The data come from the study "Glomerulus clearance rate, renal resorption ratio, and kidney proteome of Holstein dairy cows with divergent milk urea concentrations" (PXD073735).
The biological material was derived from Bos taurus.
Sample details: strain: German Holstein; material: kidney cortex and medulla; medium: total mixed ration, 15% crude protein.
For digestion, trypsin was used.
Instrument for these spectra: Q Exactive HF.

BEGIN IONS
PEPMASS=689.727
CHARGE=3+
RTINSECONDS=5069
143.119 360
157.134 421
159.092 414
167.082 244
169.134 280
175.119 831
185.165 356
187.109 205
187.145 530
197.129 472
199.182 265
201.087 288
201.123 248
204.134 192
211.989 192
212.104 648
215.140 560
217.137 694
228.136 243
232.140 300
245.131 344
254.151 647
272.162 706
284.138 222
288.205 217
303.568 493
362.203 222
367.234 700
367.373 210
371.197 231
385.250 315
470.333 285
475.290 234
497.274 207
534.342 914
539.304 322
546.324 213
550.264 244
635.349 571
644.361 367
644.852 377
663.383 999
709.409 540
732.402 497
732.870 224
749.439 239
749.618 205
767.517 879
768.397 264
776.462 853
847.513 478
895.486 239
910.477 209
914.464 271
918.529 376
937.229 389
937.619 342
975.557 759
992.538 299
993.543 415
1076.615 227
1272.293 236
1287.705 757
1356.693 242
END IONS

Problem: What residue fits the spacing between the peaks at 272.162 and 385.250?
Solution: For a gap of 113.088, the match is leucine or isoleucine (L/I), with residue mass 113.084.

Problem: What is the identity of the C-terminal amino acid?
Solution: Arginine (R).

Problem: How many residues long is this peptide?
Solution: The peptide is 21 residues long.

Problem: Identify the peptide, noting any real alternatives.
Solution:
  GLTLLGGPAPNTGAALEFVLR: 99%

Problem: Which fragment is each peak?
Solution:
143.119 → a_2
175.119 → y_1
212.104 → internal GGP
228.136 → internal LGG
254.151 → b_3-H2O
272.162 → b_3
288.205 → y_2
367.234 → b_4-H2O
385.250 → b_4
534.342 → y_4
635.349 → y_12-H2O++
644.361 → y_12++
663.383 → y_5
776.462 → y_6
847.513 → y_7
918.529 → y_8
975.557 → y_9
1076.615 → y_10
1287.705 → y_12

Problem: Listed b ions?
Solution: b3 and b4.